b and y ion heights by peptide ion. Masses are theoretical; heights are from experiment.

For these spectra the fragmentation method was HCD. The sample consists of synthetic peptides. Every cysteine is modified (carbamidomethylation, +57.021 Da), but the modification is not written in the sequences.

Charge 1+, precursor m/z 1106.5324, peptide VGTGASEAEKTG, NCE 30
1031.500 | 10000 (b11)
930.453 | 6899 (b10)
802.358 | 6499 (b9)
673.315 | 5098 (b8)
505.262 | 4199 (y5)
305.182 | 3799 (y3)
721.336 | 3701 (y7)
602.278 | 2800 (b7)
950.443 | 2300 (y10)
634.304 | 2200 (y6)
849.395 | 2200 (y9)
434.225 | 1801 (y4)
1007.464 | 1600 (y11)
386.203 | 1500 (b5)
258.145 | 1100 (b3)
792.373 | 1100 (y8)
473.235 | 800 (b6)

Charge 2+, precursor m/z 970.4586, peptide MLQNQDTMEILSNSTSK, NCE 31
623.299 | 10000 (y6)
736.384 | 8701 (y7)
978.510 | 4800 (y9)
1325.625 | 4700 (y12)
849.468 | 4500 (y8)
1109.551 | 3601 (y10)
1210.598 | 3501 (y11)
536.267 | 2900 (y5)
245.132 | 2800 (b2)
373.190 | 2800 (b3)
422.225 | 2500 (y4)
1567.727 | 2500 (y14)
234.145 | 1700 (y2)
487.233 | 1700 (b4)
1453.684 | 1700 (y13)
335.193 | 1300 (y3)
615.292 | 1000 (b5)
147.113 | 400 (y1)
730.319 | 300 (b6)
1091.450 | 300 (b9)

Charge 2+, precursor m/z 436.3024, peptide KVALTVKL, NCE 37
260.197 | 10000 (y2)
228.171 | 4002 (b2)
132.102 | 1500 (y1)
359.265 | 1500 (y3)
460.313 | 1500 (y4)
644.434 | 1500 (y6)
299.208 | 1000 (b3)
412.292 | 1000 (b4)
513.340 | 1000 (b5)
612.408 | 500 (b6)

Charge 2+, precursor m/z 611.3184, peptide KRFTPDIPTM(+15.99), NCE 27
858.483 | 10000 (b7)
364.154 | 9199 (y3)
745.399 | 4700 (b6)
166.053 | 2700 (y1)
1056.584 | 1000 (b9)
267.101 | 800 (y2)
528.795 | 800 (b9++)
477.238 | 700 (y4)
478.272 | 700 (b8++)
533.319 | 600 (b4)
429.745 | 400 (b7++)
689.317 | 400 (y6)

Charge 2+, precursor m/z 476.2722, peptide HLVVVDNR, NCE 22
251.150 | 10000 (b2)
701.394 | 9102 (y6)
289.162 | 7100 (y2)
663.382 | 3701 (b6)
602.326 | 2900 (y5)
350.219 | 2100 (b3)
814.478 | 2100 (y7)
503.257 | 1000 (y4)
449.287 | 900 (b4)
404.189 | 300 (y3)
548.355 | 300 (b5)
175.119 | 100 (y1)